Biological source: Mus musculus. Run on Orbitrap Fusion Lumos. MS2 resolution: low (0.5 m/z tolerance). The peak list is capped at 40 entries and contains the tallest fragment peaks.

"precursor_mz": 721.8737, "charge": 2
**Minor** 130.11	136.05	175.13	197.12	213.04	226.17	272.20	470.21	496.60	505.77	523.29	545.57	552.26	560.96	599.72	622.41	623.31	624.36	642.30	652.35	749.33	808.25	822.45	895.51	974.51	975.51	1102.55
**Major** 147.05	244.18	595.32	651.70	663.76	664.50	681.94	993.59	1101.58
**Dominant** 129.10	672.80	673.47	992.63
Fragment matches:
129.10 → y1-H2O+
147.05 → y1+
197.12 → a2+
226.17 → y2-H2O+
244.18 → y2+
523.29 → y5-H3PO4+
560.96 → y10-H3PO4++
672.80 → parent-H3PO4++
822.45 → b7+
895.51 → y8-H3PO4+
992.63 → y9-H3PO4+
1101.58 → b10-H3PO4+
1102.55 → b10-H3PO4+ M+1
Rank 1: [-18.0106]-EIKPSERPLS[+79.9663]PK, 95%
PTMs: dehydration on the N-terminus and phosphorylation on S10
Calculated monoisotopic mass: 1441.7330 Da
Share of listed intensity explained: 49%
Cleavages seen: 3 of 11
Protein's organism: Mus musculus